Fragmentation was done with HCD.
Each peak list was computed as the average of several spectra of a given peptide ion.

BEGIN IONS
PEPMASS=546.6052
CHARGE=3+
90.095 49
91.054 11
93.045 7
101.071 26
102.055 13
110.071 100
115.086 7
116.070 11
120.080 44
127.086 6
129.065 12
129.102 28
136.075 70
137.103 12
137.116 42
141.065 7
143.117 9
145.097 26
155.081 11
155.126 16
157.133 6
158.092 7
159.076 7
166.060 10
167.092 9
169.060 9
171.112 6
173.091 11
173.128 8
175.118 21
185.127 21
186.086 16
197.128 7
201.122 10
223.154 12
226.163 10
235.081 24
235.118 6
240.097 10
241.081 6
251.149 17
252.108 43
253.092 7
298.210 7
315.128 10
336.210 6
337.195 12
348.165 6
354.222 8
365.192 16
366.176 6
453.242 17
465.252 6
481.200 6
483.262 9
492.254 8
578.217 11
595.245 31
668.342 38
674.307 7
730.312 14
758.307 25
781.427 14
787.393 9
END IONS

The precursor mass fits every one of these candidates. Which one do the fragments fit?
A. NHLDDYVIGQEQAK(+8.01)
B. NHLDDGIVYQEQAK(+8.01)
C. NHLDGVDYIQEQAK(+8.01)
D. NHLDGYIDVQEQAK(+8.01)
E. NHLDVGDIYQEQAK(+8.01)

A, that is, NHLDDYVIGQEQAK(+8.01). The matched b and y ions number 10 for A, 7 for B, 6 for C, 6 for D and 6 for E.

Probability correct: 99%
Explained peaks: 155.126 = y_1, 226.163 = y_2, 354.222 = y_3, 483.262 = y_4, 668.342 = y_6, 781.427 = y_7, 252.108 = b_2, 365.192 = b_3, 595.245 = b_5, 758.307 = b_6, 137.116 = y_1-18, 336.210 = y_3-18, 465.252 = y_4-18, 235.081 = b_2-17, 348.165 = b_3-17, 578.217 = b_5-17, 337.195 = a_3, 730.312 = a_6, 143.117 = int. IG-28, 158.092 = int. GQ-28, 171.112 = int. IG, 186.086 = int. GQ, 223.154 = int. HL-28, 251.149 = int. HL, 315.128 = int. GQE, 366.176 = int. HLD, 481.200 = int. HLDD, 101.071 = imm. Q, 102.055 = imm. E, 110.071 = imm. H, 136.075 = imm. Y